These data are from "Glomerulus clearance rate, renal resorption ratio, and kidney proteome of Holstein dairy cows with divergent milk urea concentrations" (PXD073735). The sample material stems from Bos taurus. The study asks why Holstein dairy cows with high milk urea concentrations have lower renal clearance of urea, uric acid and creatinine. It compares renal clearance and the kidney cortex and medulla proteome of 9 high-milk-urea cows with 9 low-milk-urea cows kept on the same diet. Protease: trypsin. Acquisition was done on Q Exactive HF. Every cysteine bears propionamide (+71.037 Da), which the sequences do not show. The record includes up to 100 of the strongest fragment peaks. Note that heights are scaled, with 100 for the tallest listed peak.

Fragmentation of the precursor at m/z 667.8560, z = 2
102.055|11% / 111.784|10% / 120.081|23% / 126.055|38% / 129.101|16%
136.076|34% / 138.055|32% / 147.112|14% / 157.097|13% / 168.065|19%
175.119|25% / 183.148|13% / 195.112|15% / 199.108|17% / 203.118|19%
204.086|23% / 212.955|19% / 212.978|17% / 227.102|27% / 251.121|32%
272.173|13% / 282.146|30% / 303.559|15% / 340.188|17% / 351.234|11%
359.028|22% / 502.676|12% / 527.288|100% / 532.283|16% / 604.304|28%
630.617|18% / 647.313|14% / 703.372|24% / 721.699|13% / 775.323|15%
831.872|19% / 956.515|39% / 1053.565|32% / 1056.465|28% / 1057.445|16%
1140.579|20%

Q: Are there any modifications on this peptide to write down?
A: The answer is no.

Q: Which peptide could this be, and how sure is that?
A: PPSPPIVDTAQGR (confidence 0.99)

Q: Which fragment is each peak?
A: 527.288 y10^2+, 956.515 y9, 1053.565 y10, 282.146 b3, 175.119 y1, 532.283 y5, 195.112 b2, 647.313 y6

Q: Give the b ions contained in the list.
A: b2 and b3.